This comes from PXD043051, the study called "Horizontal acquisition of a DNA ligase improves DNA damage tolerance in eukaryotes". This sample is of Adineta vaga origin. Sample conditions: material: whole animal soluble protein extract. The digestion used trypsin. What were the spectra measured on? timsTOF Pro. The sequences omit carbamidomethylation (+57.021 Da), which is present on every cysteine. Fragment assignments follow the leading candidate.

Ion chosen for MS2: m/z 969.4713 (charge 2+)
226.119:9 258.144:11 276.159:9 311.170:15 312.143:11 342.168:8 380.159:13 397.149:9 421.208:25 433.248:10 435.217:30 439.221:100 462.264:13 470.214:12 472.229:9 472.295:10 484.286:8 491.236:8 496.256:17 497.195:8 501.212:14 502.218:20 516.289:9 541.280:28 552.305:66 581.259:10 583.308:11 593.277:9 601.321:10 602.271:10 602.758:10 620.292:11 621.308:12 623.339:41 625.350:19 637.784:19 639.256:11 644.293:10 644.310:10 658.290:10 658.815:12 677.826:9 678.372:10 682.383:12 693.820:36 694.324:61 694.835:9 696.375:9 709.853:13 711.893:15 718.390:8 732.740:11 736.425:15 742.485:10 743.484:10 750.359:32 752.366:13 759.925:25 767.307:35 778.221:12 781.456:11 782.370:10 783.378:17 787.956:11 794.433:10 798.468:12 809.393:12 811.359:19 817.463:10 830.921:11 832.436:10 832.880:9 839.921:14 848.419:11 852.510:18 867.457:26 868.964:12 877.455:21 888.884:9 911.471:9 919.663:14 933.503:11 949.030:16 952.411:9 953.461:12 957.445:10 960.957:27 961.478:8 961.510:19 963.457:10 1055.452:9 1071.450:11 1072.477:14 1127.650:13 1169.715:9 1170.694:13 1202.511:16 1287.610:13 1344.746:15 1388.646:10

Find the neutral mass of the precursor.
Mass (neutral) 1936.928 Da, computed as (m/z − 1.00728) × 2.

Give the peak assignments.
[(258.144, "y2-H2O"), (276.159, "y2"), (421.208, "y3-H2O"), (435.217, "b3"), (439.221, "y3"), (470.214, "b7-NH3 2+"), (552.305, "y4"), (621.308, "y10-H2O 2+"), (623.339, "y5"), (658.290, "b10 2+"), (693.820, "b11 2+"), (694.324, "b11 2+ isotope"), (694.835, "y11-H2O 2+"), (736.425, "y6"), (750.359, "b12 2+"), (752.366, "y12 2+"), (867.457, "y7"), (960.957, "prec-NH3 2+"), (1202.511, "b9"), (1388.646, "y11-H2O")]

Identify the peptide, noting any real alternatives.
* FMRPFYNDMIAIYEK (confidence 99%)

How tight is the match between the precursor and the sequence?
Theory gives m/z 969.4681; the error is then +3.3 ppm.

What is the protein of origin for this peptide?
26S proteasome non-ATPase regulatory subunit 2 (EDS130_LOCUS25420, A0A814WBX1, Adineta ricciae), residues 84 to 98; it is shared, with other genes numbering 2.